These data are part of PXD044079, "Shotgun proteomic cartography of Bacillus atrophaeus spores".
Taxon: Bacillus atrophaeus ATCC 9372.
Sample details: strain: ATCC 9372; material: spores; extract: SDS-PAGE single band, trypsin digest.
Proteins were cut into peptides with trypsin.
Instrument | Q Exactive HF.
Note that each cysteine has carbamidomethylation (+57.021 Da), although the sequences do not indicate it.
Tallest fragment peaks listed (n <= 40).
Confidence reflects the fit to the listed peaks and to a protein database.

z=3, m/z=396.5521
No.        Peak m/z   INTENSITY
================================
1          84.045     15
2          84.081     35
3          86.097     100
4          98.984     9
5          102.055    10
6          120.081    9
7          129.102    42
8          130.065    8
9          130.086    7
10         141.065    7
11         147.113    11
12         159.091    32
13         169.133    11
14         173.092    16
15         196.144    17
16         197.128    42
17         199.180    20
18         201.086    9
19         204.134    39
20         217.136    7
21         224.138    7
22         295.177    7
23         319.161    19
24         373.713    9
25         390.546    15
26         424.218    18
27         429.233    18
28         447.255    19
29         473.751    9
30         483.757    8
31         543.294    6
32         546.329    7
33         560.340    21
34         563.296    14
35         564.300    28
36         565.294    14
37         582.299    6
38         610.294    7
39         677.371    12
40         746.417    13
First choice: QLAEWLKDGK - 0.99
Chemical formula: C54H86N14O16
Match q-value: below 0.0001
Protein match: Oxidoreductase (BATR1942_01325, A0ABM5LU34)
Residues: 293-302
Organism: Bacillus atrophaeus
Fragment matches:
- Imm-E-H2O, 84.05
- Imm-K-NH3, 84.08
- Imm-L/I, 86.10
- Imm-E, 102.06
- y1-H2O+, 129.10
- y1-NH3+, 130.09
- y1+, 147.11
- Imm-W, 159.09
- internal AE-CO, 173.09
- internal AE, 201.09
- y2+, 204.13
- b2-H2O+, 224.14
- b3-H2O+, 295.18
- y3+, 319.16
- y6++, 373.71
- prec-H2O+++, 390.55
- b4-H2O+, 424.22
- y7-H2O++, 429.23
- y4+, 447.26
- y8++, 473.75
- b8-H2O++, 483.76
- internal WLKD, 543.29
- y5+, 560.34
- b5-H2O+, 610.29
- y6+, 746.42